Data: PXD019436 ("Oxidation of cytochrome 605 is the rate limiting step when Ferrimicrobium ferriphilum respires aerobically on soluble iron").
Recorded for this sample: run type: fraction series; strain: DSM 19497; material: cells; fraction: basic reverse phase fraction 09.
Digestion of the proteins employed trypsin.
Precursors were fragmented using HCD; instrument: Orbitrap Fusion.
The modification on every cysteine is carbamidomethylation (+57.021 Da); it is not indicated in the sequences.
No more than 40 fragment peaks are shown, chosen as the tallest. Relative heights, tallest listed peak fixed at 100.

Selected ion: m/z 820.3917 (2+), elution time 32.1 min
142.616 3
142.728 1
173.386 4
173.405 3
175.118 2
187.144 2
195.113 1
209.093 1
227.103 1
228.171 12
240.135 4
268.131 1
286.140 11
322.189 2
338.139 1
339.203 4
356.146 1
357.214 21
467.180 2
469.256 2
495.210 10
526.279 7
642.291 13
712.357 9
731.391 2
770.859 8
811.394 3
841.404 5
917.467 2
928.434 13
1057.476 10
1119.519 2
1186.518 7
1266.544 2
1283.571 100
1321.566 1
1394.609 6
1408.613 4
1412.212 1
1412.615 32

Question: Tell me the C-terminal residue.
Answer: That is arginine (R).

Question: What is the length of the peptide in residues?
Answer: The peptide has 13 residues.

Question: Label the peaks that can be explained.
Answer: 175.118 y1+ +R, 322.189 y2+ +F, 469.256 y3+ +F, 526.279 y4+ +G, 841.404 y6+ +EW, 1057.476 y8+ +ES, 1186.518 y9+ +Q[+0.9840], 1283.571 y10+ +P, 642.291 y10++, 1412.615 y11+ +E, 770.859 y12++ +K, 228.171 b2+ +VK, 357.214 b3+ +E, 712.357 b6+ +PQ[+0.9840]E, 928.434 b8+ +SE, 1266.544 y10-NH3+, 1394.609 y11-H2O+, 339.203 b3-H2O+, 811.394 precursor-H2O++, 209.093 int EP-H2O, 227.103 int EP, 338.139 int EPQ[+0.9840]-H2O, 356.146 int EPQ[+0.9840]

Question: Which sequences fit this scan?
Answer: VKEPQ[+0.9840]ESEWGFFR, 0.99